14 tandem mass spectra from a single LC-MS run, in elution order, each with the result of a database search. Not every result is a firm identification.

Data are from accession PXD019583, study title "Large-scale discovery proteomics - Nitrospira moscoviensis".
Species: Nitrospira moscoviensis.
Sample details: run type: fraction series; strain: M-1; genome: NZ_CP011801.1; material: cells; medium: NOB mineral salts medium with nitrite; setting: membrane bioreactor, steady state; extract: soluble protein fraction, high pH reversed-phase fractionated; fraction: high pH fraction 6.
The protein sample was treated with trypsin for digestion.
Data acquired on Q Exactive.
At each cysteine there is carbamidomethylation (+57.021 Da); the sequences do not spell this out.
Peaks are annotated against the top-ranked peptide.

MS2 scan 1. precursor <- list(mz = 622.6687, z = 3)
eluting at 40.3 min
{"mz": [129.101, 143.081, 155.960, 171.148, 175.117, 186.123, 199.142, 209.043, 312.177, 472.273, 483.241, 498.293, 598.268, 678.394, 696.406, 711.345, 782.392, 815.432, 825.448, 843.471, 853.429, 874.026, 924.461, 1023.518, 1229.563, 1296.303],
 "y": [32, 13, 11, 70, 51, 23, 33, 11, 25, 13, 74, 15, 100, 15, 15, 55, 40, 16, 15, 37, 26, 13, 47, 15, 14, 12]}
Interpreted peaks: {"y1 +R": 175.117, "y2 +H": 312.177, "y4 +GN": 483.241, "y5 +N[+0.9840]": 598.268, "y6 +L": 711.345, "y7 +A": 782.392, "y8 +A": 853.429, "y9 +A": 924.461, "y10 +V": 1023.518, "b2 +VV": 199.142, "b7": 696.406, "b8 +F": 843.471, "b7-H2O": 678.394, "b8-H2O": 825.448, "b10-H2O++": 498.293, "a2": 171.148, "int AA": 143.081, "int GK": 186.123}
Top hit: VVGKNPTFVAAALN[+0.9840]GNHR
Probability: 98%
Chemical formula: C82H132N26O24; Monoisotopic mass: 1864.9908 Da; Intensity explained: 85%

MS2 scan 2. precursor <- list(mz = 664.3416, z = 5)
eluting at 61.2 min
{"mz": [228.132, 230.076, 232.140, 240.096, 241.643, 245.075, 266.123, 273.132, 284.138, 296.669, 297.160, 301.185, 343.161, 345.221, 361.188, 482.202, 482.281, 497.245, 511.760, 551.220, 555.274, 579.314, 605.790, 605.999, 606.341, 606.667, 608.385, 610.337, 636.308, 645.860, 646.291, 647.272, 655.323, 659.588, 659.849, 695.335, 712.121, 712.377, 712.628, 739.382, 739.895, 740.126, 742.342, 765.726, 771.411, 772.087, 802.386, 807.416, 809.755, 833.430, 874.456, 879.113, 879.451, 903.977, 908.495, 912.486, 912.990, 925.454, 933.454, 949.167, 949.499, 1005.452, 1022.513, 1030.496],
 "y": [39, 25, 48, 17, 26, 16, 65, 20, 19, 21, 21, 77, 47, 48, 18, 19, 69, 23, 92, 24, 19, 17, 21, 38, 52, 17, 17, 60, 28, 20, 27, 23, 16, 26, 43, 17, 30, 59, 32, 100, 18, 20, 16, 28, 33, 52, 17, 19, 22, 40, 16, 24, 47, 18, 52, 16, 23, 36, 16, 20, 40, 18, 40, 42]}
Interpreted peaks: {"y2 +GR": 232.140, "y3 +L": 345.221, "y4 +H": 482.281, "y4++": 241.643, "y5 +Q": 610.337, "y6 +E": 739.382, "y7 +W": 925.454, "y8 +P": 1022.513, "y8++": 511.760, "y9++ +S": 555.274, "y16++": 908.495, "y16+++": 605.999, "y21+++": 771.411, "y22+++ +N[+0.9840]": 809.755, "y23+++ +A": 833.430, "y24+++ +H": 879.113, "y26+++ +PI": 949.167, "b2 +LN": 228.132, "b3 +D": 343.161, "b9": 1005.452, "b22+++": 765.726, "y5-NH3++": 297.160, "y6-H2O++": 361.188, "b14-H2O++": 742.342, "int ND": 230.076, "int DE": 245.075, "int QH": 266.123, "int PW": 284.138, "y24+++ isotope": 879.451, "y26+++ isotope": 949.499}
Top hit: LNDEPIHAN[+0.9840]GRPADARPVIAVSPWEQHLGR picked at isotope +1
Probability: 90%
Chemical formula: C145H226N46O44; Monoisotopic mass: 3315.6861 Da; Intensity explained: 56%

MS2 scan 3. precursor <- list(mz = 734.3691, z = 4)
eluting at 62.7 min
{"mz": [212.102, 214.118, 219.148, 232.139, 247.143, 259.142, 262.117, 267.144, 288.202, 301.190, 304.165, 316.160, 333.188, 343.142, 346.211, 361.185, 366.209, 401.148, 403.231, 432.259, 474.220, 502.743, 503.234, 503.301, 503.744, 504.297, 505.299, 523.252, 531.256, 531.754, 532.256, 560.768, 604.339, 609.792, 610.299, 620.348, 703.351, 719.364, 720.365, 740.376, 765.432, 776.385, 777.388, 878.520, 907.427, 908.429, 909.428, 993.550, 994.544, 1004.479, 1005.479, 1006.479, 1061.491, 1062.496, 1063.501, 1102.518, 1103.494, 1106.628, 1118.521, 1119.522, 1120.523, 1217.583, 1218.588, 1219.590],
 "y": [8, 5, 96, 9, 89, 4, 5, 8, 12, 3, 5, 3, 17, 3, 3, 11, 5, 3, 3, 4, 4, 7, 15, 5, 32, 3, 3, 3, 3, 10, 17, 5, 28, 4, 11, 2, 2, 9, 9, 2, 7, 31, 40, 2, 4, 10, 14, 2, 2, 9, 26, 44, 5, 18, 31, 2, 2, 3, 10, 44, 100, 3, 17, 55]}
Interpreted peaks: {"y2 +LR": 288.202, "y3 +D": 403.231, "y6 +PHK": 765.432, "y7 +L": 878.520, "y8 +D": 993.550, "y9 +L": 1106.628, "b7": 740.376}
Top hit: HGVMTTIHSYTNDQQLLDLPHKDLR picked at isotope +2
Probability: 45%
Other possibilities: HGVMTTIHSYTN[+0.9840]DQQLLDLPHKDLR picked at isotope +1 [25%]; HGVMTTIHSYTNDQ[+0.9840]QLLDLPHKDLR picked at isotope +1 [5%]; HGVMTTIHSYTNDQQ[+0.9840]LLDLPHKDLR picked at isotope +1 [5%]
Deamidation and a 13C precursor both add about 1 Da.

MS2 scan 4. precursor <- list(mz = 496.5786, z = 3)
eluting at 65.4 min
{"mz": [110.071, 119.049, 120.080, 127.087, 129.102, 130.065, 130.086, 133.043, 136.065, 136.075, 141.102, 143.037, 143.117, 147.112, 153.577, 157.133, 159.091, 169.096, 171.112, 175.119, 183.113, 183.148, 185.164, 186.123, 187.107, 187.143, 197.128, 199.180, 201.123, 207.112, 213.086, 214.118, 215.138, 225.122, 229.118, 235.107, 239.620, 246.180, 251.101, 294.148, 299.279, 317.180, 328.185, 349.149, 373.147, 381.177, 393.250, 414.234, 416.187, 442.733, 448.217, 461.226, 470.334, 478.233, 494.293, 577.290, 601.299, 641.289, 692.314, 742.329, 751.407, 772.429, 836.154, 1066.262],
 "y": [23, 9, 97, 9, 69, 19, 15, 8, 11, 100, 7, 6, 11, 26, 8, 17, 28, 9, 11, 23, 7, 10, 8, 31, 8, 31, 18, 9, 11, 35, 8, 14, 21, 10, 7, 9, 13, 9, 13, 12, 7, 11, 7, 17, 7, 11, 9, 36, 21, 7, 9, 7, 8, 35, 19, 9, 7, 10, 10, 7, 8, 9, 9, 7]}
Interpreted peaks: {"y1 +K": 147.112, "y2 +M[+15.9949]": 294.148, "y3 +S": 381.177, "y4 +P": 478.233, "y4++": 239.620, "y5 +Y": 641.289, "b2 +SF": 235.107, "b3 +N": 349.149, "b4 +V": 448.217, "y1-H2O": 129.102, "y1-NH3": 130.086, "y3-CH4SO": 317.180, "y4-CH4SO": 414.234, "b6-NH3": 601.299, "a2": 207.112, "imm F": 120.080, "imm Y": 136.075}
Top hit: SFNVVALDYPSM[+15.9949]K picked at isotope +1
Probability: 99%
Chemical formula: C67H103N15O21S; Monoisotopic mass: 1485.7174 Da; Intensity explained: 48%

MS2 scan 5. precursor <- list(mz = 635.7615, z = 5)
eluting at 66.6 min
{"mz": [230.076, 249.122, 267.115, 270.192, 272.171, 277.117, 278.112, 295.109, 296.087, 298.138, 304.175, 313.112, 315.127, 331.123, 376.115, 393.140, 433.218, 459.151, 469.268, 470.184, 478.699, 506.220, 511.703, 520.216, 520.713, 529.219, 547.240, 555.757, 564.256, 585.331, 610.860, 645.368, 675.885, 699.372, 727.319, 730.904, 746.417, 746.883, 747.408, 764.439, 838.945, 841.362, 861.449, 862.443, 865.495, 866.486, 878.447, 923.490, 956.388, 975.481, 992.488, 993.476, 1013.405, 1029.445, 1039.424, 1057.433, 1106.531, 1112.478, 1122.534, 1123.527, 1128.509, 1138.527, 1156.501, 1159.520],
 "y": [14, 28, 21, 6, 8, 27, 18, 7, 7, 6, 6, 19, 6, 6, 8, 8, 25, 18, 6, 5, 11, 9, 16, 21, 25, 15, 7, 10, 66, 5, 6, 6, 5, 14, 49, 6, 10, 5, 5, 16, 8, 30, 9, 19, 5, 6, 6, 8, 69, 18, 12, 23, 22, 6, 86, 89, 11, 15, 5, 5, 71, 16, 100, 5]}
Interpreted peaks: {"y8++": 469.268, "y11++ +LVA": 610.860, "y17++": 923.490, "y24+++": 866.486, "b21+++": 746.417, "y13-NH3++": 730.904}
Top hit: KHVLVEKPVAVQPAEAQELVALAVAHDRR picked at isotope +1
Probability: 30%

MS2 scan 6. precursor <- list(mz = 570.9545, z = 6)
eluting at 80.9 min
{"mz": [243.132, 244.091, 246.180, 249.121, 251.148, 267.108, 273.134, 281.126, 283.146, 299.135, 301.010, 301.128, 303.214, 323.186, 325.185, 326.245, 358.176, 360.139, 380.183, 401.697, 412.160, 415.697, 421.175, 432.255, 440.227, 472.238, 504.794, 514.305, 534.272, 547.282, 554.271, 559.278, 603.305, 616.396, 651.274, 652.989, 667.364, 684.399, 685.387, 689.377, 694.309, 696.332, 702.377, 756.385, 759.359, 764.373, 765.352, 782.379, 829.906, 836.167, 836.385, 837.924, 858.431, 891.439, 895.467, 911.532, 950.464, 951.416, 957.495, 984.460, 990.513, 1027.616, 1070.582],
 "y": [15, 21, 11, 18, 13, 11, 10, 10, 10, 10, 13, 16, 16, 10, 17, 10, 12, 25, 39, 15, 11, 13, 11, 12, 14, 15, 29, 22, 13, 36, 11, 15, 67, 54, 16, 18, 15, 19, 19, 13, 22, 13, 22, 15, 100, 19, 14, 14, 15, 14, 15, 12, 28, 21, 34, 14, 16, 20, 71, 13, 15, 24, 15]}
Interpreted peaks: {"y2 +KR": 303.214, "y3 +E": 432.255, "y4 +D": 547.282, "y6 +PD": 759.359, "y6++": 380.183, "y7 +V": 858.431, "y8 +V": 957.495, "y9 +I": 1070.582, "b5": 534.272, "y12-NH3++": 702.377, "int ADG": 244.091, "int PHLCW": 694.309, "int PHLCWA": 765.352}
Top hit: IDAPHLCWAVENLADGHVVNHIVVPDDEKR picked at isotope +2
Probability: 85%
Chemical formula: C150H232N44O46S; Monoisotopic mass: 3417.6888 Da; Intensity explained: 32%

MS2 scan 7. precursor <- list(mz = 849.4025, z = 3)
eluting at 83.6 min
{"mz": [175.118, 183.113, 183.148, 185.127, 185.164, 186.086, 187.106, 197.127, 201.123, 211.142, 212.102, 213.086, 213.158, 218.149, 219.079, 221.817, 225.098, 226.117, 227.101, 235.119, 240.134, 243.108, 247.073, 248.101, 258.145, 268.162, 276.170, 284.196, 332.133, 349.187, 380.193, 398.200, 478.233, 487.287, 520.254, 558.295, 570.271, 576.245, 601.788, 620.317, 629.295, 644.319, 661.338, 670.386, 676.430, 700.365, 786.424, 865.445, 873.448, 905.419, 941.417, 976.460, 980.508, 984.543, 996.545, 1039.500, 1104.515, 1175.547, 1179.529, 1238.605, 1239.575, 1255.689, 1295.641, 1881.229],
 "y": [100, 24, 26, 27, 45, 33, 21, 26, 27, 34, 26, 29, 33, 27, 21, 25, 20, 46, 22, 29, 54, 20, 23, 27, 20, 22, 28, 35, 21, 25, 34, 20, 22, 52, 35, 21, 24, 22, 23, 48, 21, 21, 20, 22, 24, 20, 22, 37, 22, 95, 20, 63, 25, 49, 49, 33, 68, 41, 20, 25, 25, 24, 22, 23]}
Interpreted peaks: {"y2 +AK": 218.149, "y3 +M": 349.187, "y4 +E": 478.233, "y8": 905.419, "y9 +A": 976.460, "y11 +GA": 1104.515, "y12 +A": 1175.547, "b9": 1039.500, "b9++": 520.254, "b11++ +M[+15.9949]A": 629.295, "y2-NH3": 201.123, "b6-H2O": 700.365, "b11-H2O": 1239.575, "int AGP": 226.117}
Top hit: VFKIDDYSAM[+15.9949]AIAGAAGPCIEMAK picked at isotope +1
Probability: 90%
Chemical formula: C111H177N27O35S3; Monoisotopic mass: 2544.2063 Da; Intensity explained: 27%

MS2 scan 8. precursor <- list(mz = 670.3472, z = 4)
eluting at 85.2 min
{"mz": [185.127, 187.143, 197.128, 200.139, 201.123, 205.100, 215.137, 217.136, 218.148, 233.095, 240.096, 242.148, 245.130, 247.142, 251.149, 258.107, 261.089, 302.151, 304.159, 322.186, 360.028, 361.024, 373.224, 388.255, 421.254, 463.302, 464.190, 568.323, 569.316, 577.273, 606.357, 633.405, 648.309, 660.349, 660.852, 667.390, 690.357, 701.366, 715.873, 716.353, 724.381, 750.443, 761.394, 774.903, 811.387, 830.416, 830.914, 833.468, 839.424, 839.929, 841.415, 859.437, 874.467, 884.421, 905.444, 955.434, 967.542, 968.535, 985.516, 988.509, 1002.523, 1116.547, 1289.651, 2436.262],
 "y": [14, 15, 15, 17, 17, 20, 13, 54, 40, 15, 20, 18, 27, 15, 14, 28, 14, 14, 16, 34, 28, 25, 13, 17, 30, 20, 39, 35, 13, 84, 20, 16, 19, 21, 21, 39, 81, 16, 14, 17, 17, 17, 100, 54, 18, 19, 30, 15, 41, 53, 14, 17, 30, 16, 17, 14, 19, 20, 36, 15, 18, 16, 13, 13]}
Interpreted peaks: {"y2 +AK": 218.148, "y4 +GL": 388.255, "y6 +FA": 606.357, "y12++": 660.349, "y13++ +Q": 724.381, "y14++ +T": 774.903, "y15++ +E": 839.424, "b2 +IA": 185.127, "b3 +H": 322.186, "b4 +V": 421.254, "b5 +F": 568.323, "b6 +V": 667.390, "y2-H2O": 200.139, "y2-NH3": 201.123, "y13-NH3++": 715.873, "y15-H2O++": 830.416, "y15-NH3++": 830.914, "int AGL": 242.148, "y12++ isotope": 660.852, "y15++ isotope": 839.929}
Top hit: IAHVFVTTMETQEAEREVFAGLAK picked at isotope +1
Probability: 99%
Chemical formula: C119H189N31O37S; Monoisotopic mass: 2676.3581 Da; Intensity explained: 34%

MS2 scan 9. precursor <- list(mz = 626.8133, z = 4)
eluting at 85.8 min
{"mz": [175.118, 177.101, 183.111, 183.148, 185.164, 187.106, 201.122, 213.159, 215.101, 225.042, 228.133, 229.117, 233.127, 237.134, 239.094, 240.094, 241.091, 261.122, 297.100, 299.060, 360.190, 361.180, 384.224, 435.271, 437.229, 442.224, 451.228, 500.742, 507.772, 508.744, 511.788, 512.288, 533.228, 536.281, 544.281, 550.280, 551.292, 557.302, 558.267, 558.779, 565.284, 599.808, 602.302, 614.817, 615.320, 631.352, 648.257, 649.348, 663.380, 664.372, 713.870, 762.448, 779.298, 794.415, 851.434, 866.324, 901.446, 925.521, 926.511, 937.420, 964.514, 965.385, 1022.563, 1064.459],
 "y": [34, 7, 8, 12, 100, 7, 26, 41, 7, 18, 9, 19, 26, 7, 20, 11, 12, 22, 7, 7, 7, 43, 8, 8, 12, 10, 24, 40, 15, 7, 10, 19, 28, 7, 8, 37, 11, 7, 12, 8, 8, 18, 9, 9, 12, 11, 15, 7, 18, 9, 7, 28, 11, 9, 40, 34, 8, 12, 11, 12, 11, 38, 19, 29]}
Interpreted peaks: {"y1 +R": 175.118, "y3 +GE": 361.180, "y5 +GD": 533.228, "y6 +N[+0.9840]": 648.257, "y7 +M": 779.298, "y8 +S": 866.324, "y9 +V": 965.385, "y10 +V": 1064.459, "b2 +VI": 213.159, "a2": 185.164}
Top hit: VIVDPLSHEISHIVVSMN[+0.9840]GDGER
Probability: 90%
Chemical formula: C107H174N30O37S; Monoisotopic mass: 2503.2377 Da; Intensity explained: 34%

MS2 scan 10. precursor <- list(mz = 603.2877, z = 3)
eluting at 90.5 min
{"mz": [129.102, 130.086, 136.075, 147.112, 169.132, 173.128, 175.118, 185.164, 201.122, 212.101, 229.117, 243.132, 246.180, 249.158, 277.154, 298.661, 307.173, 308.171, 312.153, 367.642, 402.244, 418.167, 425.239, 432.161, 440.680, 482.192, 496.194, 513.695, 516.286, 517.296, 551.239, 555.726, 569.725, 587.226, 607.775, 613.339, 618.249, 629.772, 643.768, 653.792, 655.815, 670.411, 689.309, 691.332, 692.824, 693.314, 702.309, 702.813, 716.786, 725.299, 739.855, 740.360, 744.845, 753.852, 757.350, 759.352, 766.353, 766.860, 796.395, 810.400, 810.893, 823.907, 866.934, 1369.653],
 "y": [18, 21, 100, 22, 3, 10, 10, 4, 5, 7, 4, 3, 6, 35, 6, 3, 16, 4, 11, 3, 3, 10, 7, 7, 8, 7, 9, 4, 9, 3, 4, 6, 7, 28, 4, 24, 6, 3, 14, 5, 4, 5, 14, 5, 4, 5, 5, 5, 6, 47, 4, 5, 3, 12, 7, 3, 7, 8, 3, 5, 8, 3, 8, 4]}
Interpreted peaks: {"y1 +K": 147.112, "y2 +V": 246.180, "y6": 670.411, "y12++": 692.824, "y13++ +F": 766.353, "b2 +YL": 277.154, "y1-H2O": 129.102, "y1-NH3": 130.086, "y13-H2O++": 757.350, "a2": 249.158, "int PVD": 312.153, "int PVDI": 425.239, "imm Y": 136.075, "y13++ isotope": 766.860}
Top hit: YLFGTNEQFPVDIVK plus a calcium ion in place of two protons (+37.947 Da), site not determined
Probability: 40%

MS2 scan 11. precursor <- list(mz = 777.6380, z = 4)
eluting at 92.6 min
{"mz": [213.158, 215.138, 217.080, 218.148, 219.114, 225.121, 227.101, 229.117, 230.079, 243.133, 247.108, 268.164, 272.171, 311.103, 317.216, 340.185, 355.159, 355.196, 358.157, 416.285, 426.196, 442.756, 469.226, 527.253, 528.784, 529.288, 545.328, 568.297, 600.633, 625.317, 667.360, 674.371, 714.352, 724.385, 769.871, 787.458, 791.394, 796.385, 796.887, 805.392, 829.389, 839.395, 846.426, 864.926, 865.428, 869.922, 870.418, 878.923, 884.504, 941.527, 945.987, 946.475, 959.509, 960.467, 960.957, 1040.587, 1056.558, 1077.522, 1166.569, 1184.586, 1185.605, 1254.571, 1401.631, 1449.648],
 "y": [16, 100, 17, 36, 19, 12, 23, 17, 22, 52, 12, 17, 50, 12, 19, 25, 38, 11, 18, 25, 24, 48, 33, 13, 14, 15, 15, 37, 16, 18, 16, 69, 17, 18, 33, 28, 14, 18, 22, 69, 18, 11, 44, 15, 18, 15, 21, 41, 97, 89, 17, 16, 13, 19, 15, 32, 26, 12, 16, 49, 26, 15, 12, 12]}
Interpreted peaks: {"y2 +AK": 218.148, "y3 +V": 317.216, "y4 +V": 416.285, "y5 +E": 545.328, "y6 +E": 674.371, "y7 +I": 787.458, "y8 +P": 884.504, "y8++": 442.756, "y9 +G": 941.527, "y10 +V": 1040.587, "b2 +EI": 243.133, "b10": 1184.586, "b13++ +PEQ": 769.871, "b14++ +A": 805.392, "b15++ +F": 878.923, "b16++ +Y": 960.467, "b2-H2O": 225.121, "b9-H2O++": 527.253, "b10-H2O": 1166.569, "b14-H2O++": 796.385, "b14-NH3++": 796.887, "b15-H2O++": 869.922, "b15-NH3++": 870.418, "a2": 215.138, "int M[+15.9949]V-CO": 219.114, "int PE": 227.101, "int LD": 229.117, "int M[+15.9949]V": 247.108, "int GPI": 268.164, "int YM[+15.9949]": 311.103, "int LPE": 340.185, "int PEQ": 355.159, "int EEV": 358.157, "int PEQA": 426.196, "int PIEE": 469.226, "int PIEEV": 568.297, "int PIEEVV": 667.360}
Top hit: EILDGKYDHLPEQAFYM[+15.9949]VGPIEEVVAK picked at isotope +1
Probability: 99%
Chemical formula: C142H216N32O44S; Monoisotopic mass: 3105.5369 Da; Intensity explained: 71%

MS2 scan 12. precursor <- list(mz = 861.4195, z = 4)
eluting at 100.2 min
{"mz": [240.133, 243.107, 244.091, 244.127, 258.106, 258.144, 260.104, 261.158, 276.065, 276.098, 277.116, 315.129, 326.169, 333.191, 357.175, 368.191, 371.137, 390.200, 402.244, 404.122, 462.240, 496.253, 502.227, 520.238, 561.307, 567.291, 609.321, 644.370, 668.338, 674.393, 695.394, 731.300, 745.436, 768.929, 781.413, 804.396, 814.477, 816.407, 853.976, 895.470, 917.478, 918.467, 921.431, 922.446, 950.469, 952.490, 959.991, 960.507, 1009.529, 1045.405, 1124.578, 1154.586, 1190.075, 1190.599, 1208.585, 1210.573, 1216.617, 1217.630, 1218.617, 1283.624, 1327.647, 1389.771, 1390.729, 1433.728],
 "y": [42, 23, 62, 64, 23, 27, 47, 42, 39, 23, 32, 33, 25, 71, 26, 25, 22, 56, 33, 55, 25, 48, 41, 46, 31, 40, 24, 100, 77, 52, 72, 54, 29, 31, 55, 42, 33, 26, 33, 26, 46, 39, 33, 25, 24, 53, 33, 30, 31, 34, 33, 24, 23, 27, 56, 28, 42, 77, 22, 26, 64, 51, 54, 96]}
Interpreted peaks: {"y2 +WK": 333.191, "y3 +Y": 496.253, "y4 +A": 567.291, "y5 +T": 668.338, "y6 +I": 781.413, "y7 +N": 895.470, "y8 +G": 952.490, "y13": 1390.729, "y22++": 1154.586, "b3 +TAA": 244.127, "b5 +FE": 520.238, "b23++": 1210.573, "b5-H2O": 502.227, "int GNA": 243.107, "int GDA": 244.091, "int PN[+0.9840]L": 326.169, "int DQL": 357.175, "int PVGN": 368.191, "int CDQ": 404.122}
Top hit: TAAFEVCDQLGDAPN[+0.9840]LHVLPVGNAGNITAYWK
Probability: 80%
Other possibilities: TAAFEVCDQLGDAPNLHVLPVGN[+0.9840]AGNITAYWK [10%]

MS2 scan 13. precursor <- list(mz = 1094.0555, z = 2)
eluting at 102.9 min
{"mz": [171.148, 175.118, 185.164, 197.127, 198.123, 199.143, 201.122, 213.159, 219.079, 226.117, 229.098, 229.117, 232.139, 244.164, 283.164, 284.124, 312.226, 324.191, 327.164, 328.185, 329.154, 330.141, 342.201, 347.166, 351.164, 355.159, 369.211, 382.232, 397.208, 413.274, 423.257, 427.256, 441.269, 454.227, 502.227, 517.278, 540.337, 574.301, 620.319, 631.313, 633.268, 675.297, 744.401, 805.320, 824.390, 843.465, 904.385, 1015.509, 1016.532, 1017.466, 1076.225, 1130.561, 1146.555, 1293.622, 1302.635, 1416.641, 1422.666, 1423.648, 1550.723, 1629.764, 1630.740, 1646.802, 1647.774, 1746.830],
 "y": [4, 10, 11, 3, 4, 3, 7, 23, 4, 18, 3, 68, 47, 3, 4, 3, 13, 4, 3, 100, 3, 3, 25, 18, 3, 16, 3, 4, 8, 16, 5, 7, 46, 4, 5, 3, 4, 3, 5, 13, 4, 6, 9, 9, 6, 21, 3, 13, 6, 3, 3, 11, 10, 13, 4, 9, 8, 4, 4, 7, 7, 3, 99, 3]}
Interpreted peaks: {"y1 +R": 175.118, "y2 +G": 232.139, "y3 +N[+0.9840]": 347.166, "y6 +GNL": 631.313, "y7 +I": 744.401, "y8 +V": 843.465, "y10 +GD": 1015.509, "y11 +M": 1146.555, "y12 +F": 1293.622, "y13 +E": 1422.666, "y14 +Q": 1550.723, "y15 +P": 1647.774, "y15++": 824.390, "y16 +V": 1746.830, "b2 +VE": 229.117, "b3 +V": 328.185, "b4 +L": 441.269, "b5 +V": 540.337, "y3-H2O": 329.154, "y3-NH3": 330.141, "y15-H2O": 1629.764, "y15-NH3": 1630.740, "b4-H2O": 423.257, "a2": 201.122, "a4": 413.274, "int VL-CO": 185.164, "int VP": 197.127, "int PQ-CO": 198.123, "int VL": 213.159, "int PQ": 226.117, "int VLV": 312.226, "int EVL-H2O": 324.191, "int EVL": 342.201, "int PQE": 355.159, "int VPQE": 454.227, "int PQEF": 502.227, "int PQEFM": 633.268}
Top hit: VEVLVPQEFMGDVIGNLN[+0.9840]GR
Probability: 99%
Chemical formula: C96H155N25O31S; Monoisotopic mass: 2186.1042 Da; Intensity explained: 85%

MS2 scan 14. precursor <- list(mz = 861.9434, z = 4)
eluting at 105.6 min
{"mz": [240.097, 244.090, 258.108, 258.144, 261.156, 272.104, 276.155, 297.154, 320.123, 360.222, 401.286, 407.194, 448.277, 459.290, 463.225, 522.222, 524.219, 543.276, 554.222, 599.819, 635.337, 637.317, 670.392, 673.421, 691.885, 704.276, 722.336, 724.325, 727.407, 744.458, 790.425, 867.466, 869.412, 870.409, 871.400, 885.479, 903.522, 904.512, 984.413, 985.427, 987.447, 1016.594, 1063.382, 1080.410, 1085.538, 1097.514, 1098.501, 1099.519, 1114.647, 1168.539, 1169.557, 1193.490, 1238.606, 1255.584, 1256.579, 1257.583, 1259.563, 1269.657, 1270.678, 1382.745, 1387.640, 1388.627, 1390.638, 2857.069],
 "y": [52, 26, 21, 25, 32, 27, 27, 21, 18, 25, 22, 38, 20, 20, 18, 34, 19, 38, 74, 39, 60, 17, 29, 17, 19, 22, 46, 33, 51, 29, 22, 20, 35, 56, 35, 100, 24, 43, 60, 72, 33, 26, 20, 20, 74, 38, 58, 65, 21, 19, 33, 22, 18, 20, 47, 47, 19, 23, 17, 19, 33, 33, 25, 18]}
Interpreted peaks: {"y3 +LIR": 401.286, "y6 +GPD": 670.392, "y7 +G": 727.407, "y9 +GT": 885.479, "b5++": 258.144, "b10": 1085.538, "b10++": 543.276, "b11++ +L": 599.819, "b12 +A": 1269.657, "b12++": 635.337, "b13 +L": 1382.745, "b13++": 691.885, "y9-H2O": 867.466, "int AAD": 258.108}
Top hit: KGLSENDVLELALLSLYNAADDDVGTGGPDLIR picked at isotope +1
Probability: 85%
Chemical formula: C149H243N39O54; Monoisotopic mass: 3442.7468 Da; Intensity explained: 25%